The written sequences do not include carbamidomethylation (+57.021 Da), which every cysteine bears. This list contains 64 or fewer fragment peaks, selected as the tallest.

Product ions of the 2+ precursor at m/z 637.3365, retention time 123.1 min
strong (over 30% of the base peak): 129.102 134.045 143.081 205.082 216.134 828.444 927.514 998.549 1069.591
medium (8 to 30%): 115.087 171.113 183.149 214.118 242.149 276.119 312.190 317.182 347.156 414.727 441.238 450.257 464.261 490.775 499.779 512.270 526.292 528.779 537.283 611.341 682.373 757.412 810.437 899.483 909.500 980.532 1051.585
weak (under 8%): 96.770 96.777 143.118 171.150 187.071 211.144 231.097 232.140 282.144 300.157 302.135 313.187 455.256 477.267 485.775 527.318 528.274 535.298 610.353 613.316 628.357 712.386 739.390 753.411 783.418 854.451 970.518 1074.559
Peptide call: SKTPLTEAVAAAD [99%]
Mods: none; Theoretical neutral mass: 1272.6561 Da; Mass error: +1.8 ppm; Intensity explained: 79%; Backbone bonds with an ion: 9 of 12; Order not shown by the fragments: S1-K2, P4-L5, T6-E7
Assignments:
* 115.087 = int(AA-CO)
* 134.045 = y1
* 143.081 = int(AA)
* 143.118 = int(AV-CO)
* 171.113 = int(AV)
* 183.149 = int(PL-CO)
* 187.071 = y2-H2O
* 205.082 = y2
* 211.144 = int(PL)
* 214.118 = int(AAA)
* 216.134 = b2
* 231.097 = int(TE)
* 242.149 = int(AVA)
* 276.119 = y3
* 300.157 = b3-NH3
* 302.135 = int(TEA)
* 312.190 = int(TPL)
* 313.187 = int(AVAA)
* 317.182 = b3
* 347.156 = y4
* 414.727 = b8 2+
* 455.256 = b9-H2O 2+
* 464.261 = b9 2+
* 490.775 = b10-H2O 2+
* 499.779 = b10 2+
* 512.270 = int(PLTEA)
* 526.292 = b11-H2O 2+
* 527.318 = b5
* 535.298 = b11 2+
* 610.353 = b6-H2O
* 611.341 = b6-NH3
* 757.412 = b7
* 810.437 = b8-H2O
* 828.444 = b8
* 909.500 = b9-H2O
* 927.514 = b9
* 980.532 = b10-H2O
* 998.549 = b10
* 1051.585 = b11-H2O
* 1069.591 = b11

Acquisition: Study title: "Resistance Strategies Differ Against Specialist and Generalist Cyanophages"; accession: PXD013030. Sample conditions: organism: Synechococcus; treatment: cyanophage infection. Proteins were digested with trypsin. Run on Q Exactive, fragmented with HCD.